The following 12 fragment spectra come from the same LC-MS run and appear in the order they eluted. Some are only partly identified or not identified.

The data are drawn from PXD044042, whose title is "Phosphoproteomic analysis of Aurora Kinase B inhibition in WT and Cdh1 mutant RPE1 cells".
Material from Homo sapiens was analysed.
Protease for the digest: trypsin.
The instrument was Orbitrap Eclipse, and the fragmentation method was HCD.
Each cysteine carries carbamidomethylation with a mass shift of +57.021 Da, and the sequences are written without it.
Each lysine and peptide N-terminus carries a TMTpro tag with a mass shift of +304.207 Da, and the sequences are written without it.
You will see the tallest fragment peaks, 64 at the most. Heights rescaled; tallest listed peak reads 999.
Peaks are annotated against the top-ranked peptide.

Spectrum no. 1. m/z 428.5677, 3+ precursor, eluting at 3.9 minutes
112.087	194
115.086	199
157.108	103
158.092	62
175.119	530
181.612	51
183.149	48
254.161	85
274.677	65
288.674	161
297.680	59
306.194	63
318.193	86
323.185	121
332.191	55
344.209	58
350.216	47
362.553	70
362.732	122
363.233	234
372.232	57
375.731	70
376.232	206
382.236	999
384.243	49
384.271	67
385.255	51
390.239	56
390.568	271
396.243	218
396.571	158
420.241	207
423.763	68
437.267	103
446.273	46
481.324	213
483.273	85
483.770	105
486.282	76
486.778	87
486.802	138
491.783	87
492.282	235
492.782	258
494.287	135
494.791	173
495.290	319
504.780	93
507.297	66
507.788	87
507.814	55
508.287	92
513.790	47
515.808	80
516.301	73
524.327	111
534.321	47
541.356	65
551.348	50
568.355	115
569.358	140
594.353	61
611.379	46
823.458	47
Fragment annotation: 175.12 y1+, 420.24 b1+, 112.09 Imm-R-NH3, 288.67 b2++, 323.19 b3-H3PO4++, 524.33 y4-NH3+, 157.11 y1-H2O+, 541.36 y4+, 158.09 y1-NH3+
Peptide call: DRS[+79.9663]PLRR
Estimated probability: 60%

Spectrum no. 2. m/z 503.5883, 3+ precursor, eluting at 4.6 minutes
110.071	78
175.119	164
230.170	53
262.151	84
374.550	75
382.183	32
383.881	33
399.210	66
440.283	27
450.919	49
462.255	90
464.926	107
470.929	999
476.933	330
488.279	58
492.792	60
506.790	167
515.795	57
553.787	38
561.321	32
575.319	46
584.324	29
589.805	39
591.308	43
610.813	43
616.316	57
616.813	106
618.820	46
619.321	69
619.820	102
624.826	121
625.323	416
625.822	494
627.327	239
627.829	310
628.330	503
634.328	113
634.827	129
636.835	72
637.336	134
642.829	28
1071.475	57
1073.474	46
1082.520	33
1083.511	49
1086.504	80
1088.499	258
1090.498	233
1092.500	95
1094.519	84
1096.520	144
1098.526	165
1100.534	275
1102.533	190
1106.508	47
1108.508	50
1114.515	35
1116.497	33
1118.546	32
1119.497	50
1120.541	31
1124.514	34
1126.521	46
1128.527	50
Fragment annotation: no ion series assigned
Peptide call: unidentified

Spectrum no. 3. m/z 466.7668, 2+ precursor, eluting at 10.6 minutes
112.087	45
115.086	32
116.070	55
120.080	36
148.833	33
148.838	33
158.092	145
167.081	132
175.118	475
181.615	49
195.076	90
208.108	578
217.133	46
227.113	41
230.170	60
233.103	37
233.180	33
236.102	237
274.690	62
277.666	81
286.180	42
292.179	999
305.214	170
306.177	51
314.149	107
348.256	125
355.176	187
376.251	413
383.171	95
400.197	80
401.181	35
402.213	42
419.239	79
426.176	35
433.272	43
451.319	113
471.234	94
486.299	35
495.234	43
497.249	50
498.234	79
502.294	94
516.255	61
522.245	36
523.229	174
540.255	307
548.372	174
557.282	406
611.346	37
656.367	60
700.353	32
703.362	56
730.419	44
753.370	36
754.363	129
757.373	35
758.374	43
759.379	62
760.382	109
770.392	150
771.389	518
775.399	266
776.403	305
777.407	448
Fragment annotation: no ion series assigned
Peptide call: no confident match

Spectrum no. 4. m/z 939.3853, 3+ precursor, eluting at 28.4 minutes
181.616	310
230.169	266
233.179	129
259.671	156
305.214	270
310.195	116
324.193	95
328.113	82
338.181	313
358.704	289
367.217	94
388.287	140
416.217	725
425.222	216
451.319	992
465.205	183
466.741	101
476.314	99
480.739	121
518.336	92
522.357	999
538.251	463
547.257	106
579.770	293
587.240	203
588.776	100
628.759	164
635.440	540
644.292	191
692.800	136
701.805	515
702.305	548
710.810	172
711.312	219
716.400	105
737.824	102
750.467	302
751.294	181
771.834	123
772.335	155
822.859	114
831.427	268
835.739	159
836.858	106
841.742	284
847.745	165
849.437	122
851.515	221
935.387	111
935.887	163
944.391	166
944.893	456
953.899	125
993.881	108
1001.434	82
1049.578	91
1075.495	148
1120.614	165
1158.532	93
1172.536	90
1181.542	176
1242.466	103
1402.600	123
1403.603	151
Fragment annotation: no ion series assigned
Peptide call: unassigned

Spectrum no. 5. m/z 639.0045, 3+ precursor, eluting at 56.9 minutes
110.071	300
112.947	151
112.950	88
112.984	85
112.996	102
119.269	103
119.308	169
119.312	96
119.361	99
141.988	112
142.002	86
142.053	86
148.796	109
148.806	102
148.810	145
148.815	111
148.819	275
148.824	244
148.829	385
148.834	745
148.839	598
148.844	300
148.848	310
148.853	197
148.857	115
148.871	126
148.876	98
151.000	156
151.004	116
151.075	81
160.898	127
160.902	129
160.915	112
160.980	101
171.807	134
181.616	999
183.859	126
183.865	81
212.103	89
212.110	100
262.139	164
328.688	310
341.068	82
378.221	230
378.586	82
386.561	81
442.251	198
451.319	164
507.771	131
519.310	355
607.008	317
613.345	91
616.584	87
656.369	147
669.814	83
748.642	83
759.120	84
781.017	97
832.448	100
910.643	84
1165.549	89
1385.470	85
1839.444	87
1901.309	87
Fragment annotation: no ion series assigned
Peptide call: no reliable match

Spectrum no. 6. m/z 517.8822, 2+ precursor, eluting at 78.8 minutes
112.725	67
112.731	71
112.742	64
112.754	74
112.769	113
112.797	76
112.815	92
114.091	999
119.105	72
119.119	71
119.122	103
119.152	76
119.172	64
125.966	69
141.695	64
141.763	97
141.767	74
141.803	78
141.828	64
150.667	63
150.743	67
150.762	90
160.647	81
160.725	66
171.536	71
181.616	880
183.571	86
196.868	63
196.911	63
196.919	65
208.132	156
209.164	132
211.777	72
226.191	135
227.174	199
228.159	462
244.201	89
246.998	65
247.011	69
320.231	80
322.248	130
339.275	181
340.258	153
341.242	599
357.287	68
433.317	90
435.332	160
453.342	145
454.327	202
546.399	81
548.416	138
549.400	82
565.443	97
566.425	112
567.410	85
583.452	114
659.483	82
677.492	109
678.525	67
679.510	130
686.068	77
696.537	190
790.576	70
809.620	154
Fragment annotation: no ion series assigned
Peptide call: unidentified

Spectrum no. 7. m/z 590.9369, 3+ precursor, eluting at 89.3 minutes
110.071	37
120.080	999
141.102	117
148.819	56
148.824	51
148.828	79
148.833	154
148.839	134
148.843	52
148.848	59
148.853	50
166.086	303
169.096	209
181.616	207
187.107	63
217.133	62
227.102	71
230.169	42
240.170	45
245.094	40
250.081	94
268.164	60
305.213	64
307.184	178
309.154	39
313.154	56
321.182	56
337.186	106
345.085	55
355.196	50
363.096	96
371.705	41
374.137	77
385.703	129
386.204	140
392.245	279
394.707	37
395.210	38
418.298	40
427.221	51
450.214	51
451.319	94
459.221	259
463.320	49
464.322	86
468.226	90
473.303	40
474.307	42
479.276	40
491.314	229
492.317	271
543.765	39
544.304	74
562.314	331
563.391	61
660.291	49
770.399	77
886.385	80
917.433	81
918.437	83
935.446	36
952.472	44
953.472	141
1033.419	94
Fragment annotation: no ion series assigned
Peptide call: unassigned

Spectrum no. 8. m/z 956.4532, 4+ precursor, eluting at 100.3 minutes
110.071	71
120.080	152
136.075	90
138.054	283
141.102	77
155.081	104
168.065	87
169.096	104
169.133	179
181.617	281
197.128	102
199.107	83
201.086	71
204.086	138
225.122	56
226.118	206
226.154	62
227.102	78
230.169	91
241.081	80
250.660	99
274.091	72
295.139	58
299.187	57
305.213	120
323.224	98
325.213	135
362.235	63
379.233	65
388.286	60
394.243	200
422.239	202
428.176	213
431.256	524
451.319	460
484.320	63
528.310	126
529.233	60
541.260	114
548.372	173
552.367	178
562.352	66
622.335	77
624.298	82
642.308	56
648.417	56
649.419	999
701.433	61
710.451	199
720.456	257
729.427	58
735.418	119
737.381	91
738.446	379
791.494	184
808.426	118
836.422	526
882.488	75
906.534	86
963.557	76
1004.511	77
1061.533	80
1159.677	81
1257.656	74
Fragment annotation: no ion series assigned
Peptide call: unidentified

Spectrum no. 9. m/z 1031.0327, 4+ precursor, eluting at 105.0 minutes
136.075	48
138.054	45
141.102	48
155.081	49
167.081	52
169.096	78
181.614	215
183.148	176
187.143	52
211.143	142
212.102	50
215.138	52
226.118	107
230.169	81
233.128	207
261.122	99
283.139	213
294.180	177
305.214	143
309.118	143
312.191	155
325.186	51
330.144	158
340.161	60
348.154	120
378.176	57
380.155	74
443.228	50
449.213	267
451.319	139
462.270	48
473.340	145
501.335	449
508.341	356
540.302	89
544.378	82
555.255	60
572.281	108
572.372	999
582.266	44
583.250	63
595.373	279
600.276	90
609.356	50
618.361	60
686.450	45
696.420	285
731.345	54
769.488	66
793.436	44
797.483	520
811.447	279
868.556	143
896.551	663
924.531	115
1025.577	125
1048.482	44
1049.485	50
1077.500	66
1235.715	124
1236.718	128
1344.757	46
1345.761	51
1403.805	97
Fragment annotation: no ion series assigned
Peptide call: no peptide assigned

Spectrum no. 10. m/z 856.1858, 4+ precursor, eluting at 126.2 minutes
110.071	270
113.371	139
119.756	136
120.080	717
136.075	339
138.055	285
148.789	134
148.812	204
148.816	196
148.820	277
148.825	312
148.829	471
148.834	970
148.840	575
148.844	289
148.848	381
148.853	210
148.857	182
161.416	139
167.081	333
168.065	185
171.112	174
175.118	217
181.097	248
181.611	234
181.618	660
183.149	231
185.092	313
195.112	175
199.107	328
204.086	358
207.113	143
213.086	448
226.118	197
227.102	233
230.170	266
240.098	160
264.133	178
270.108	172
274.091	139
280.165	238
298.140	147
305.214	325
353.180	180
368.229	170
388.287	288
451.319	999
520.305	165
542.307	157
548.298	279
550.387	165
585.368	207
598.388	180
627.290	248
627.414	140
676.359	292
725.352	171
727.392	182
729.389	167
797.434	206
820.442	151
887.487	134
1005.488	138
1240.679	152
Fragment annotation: no ion series assigned
Peptide call: unidentified

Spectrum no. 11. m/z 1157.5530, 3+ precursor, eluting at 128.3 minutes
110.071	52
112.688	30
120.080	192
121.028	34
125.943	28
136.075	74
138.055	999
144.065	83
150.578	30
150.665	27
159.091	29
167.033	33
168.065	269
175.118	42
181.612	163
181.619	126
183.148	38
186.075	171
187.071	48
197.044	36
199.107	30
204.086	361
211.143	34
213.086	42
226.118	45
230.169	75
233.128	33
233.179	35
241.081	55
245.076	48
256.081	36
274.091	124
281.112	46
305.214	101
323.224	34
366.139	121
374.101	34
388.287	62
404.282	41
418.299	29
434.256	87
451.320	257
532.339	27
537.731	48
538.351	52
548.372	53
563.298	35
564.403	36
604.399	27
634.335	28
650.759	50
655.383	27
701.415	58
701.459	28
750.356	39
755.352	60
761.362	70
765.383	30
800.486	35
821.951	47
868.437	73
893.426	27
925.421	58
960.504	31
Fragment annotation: no ion series assigned
Peptide call: unassigned

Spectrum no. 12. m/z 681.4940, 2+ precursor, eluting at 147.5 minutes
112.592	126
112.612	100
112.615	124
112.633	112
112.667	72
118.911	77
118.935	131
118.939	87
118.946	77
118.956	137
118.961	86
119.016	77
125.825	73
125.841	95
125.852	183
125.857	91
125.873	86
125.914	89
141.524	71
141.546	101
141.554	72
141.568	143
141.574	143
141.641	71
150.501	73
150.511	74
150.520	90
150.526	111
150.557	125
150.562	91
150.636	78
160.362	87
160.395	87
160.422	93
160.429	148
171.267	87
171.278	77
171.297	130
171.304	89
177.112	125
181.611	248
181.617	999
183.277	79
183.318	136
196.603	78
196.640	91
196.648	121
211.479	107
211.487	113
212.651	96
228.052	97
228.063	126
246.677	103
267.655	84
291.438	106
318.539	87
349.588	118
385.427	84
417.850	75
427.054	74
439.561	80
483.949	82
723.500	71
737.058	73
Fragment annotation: no ion series assigned
Peptide call: unknown